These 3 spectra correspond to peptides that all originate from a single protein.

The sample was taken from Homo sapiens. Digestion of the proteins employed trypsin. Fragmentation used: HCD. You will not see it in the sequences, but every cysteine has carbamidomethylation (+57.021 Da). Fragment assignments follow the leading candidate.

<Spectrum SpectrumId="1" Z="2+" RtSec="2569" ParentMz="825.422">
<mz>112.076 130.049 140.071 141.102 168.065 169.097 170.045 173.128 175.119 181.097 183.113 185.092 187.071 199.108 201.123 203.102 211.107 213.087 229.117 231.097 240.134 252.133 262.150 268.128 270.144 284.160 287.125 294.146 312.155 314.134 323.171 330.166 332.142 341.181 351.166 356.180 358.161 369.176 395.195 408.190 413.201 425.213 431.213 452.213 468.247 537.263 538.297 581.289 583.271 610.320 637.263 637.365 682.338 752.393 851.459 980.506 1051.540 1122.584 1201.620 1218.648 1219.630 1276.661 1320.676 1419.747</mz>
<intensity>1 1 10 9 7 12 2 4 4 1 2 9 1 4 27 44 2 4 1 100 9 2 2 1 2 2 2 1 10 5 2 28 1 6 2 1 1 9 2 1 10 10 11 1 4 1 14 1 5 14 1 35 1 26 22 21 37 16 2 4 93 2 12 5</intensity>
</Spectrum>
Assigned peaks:
175.12 y1
262.15 y2
425.21 y3
538.30 y4
637.37 y5
752.39 y6
851.46 y7
980.51 y8
1051.54 y9
1122.58 y10
1219.63 y11
610.32 y11 2+
1320.68 y12
1419.75 y13
231.10 b2
330.17 b3
431.21 b4
408.19 y3-NH3
1201.62 y11-H2O
213.09 b2-H2O
312.16 b3-H2O
413.20 b4-H2O
581.29 b6-H2O
203.10 a2
141.10 internal PA-CO
169.10 internal PA
173.13 internal VT-CO
181.10 internal TP-H2O
183.11 internal VT-H2O
199.11 internal TP
201.12 internal VT
211.11 internal EV-H2O
229.12 internal EV
240.13 internal PAA
252.13 internal TPA-H2O
270.14 internal TPA
341.18 internal TPAA
369.18 internal PAAQ(+0.98)
468.25 internal PAAQ(+0.98)V
583.27 internal PAAQ(+0.98)VD
Interpretation: TEVTPAAQ(+0.98)VDVLYSR [0.99]

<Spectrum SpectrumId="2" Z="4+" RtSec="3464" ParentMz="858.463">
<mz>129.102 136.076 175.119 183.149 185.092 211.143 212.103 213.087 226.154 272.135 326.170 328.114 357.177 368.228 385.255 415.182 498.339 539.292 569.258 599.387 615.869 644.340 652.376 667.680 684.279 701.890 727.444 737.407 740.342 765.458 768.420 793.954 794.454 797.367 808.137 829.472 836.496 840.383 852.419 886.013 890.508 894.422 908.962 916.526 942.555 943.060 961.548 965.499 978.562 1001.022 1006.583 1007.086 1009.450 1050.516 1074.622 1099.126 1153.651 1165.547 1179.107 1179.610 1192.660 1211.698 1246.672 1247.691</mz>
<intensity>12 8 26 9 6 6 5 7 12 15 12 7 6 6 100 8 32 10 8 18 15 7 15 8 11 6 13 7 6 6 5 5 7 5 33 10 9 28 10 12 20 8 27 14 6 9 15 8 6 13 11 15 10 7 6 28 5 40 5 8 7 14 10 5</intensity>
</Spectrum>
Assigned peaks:
175.12 y1
385.26 y3
498.34 y4
599.39 y5
727.44 y6
890.51 y7
961.55 y8
1074.62 y9
1246.67 y11
272.14 b2
840.38 b8
1050.52 b10
1165.55 b11
852.42 b17 2+
908.96 b18 2+
965.50 b19 2+
1001.02 b20 2+
667.68 b20 3+
1179.11 b24 2+
368.23 y3-NH3
183.15 internal PL-CO
185.09 internal DP-CO
211.14 internal PL
213.09 internal DP
226.15 internal PK
326.17 internal DPL
357.18 internal GPTT
415.18 internal PTTD
539.29 internal PKGQGA
569.26 internal PGPTTD
136.08 imm. Y
1179.61 b24 2+ iso1
Interpretation: RDPGPTTDPLDPKGQGAILALAGDLAYQTLPLR [0.99]

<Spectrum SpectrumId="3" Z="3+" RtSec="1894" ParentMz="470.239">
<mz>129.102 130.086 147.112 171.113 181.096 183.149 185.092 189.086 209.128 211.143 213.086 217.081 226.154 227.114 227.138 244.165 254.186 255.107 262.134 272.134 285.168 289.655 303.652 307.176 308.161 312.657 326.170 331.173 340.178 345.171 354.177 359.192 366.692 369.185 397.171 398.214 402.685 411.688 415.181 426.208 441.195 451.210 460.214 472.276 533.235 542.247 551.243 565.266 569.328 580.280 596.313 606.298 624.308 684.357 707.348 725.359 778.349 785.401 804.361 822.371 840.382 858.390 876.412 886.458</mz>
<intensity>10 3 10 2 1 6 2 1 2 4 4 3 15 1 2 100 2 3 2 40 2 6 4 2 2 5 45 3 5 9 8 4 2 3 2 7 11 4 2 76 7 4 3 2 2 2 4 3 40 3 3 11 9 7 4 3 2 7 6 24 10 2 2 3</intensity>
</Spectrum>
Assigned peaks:
147.11 y1
244.17 y2
359.19 y3
472.28 y4
569.33 y5
285.17 y5 2+
684.36 y6
785.40 y7
272.13 b2
369.19 b3
426.21 b4
262.13 b5 2+
624.31 b6
312.66 b6 2+
725.36 b7
840.38 b8
129.10 y1-H2O
130.09 y1-NH3
226.15 y2-H2O
227.14 y2-NH3
255.11 b2-NH3
606.30 b6-H2O
303.65 b6-H2O 2+
707.35 b7-H2O
354.18 b7-H2O 2+
822.37 b8-H2O
411.69 b8-H2O 2+
460.21 b9-H2O 2+
398.21 a4
596.31 a6
183.15 internal PL-CO
185.09 internal DP-CO
189.09 internal TD-CO
211.14 internal PL
213.09 internal DP
217.08 internal TD
326.17 internal DPL
415.18 internal PTTD
441.20 internal DPLD
Interpretation: RDPGPTTDPLDPK [0.99]

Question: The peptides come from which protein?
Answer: Lck-interacting transmembrane adapter 1 (LIME1, Q9H400).

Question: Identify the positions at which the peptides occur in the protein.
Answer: TEVTPAAQVDVLYSR (188-202), RDPGPTTDPLDPK (209-221), RDPGPTTDPLDPKGQGAILALAGDLAYQTLPLR (209-241).

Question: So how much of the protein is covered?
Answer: The protein has 295 residues and they cover 48 of them (16%).